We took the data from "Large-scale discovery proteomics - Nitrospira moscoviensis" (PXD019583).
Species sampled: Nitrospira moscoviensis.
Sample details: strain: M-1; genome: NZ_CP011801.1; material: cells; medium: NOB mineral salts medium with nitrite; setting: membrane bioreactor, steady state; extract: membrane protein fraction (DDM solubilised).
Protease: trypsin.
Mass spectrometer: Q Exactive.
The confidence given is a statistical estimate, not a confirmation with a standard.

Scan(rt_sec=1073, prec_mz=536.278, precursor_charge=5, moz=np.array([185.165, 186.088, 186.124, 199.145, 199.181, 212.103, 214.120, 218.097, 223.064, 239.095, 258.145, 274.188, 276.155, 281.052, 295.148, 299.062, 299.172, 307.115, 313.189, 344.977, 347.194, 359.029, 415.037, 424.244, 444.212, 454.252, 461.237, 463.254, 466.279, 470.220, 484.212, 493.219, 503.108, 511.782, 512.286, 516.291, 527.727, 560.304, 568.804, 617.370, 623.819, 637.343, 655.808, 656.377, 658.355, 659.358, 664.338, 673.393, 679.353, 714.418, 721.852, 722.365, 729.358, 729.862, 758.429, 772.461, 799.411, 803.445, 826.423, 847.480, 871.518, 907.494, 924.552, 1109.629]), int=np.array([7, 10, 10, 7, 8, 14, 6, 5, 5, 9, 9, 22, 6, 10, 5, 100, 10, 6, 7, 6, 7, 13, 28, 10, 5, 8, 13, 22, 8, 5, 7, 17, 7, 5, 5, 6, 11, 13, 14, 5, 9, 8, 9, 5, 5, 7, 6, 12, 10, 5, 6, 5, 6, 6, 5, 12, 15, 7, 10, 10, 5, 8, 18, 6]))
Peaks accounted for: 186.12 (b2); 258.15 (y2-H2O); 276.16 (y2); 347.19 (y3); 444.21 (y4-NH3); 454.25 (b8-H2O²⁺); 461.24 (y4); 463.25 (b8²⁺); 511.78 (b9²⁺); 512.29 (b9²⁺ isotope); 560.30 (y5); 568.80 (b10²⁺); 664.34 (y12²⁺); 673.39 (y6); 721.85 (y13²⁺); 772.46 (y7); 871.52 (y8); 907.49 (b8-H2O)
Candidate sequences: {"GKHRPTFTPNVDM(ox)GDHVVIVNAEK": 0.99}
Modifications: oxidation on M13
Chemical formula: C116H185N35O36S
Theoretical neutral mass: 2676.3442 Da
Share of listed intensity explained: 25%
Cleavages seen: 13 of 23
Organism: Nitrospira moscoviensis
Stretches of unproven order: G1-K2, H3-T8, M13-H16, E23-K24
Another precursor seems to contribute: VVNAIGQPIDGKGPIK, 3+, precursor 535.98. Ions: 199.15 (b2); 313.19 (b3); 714.42 (y7); 924.55 (y9); 1109.63 (y11)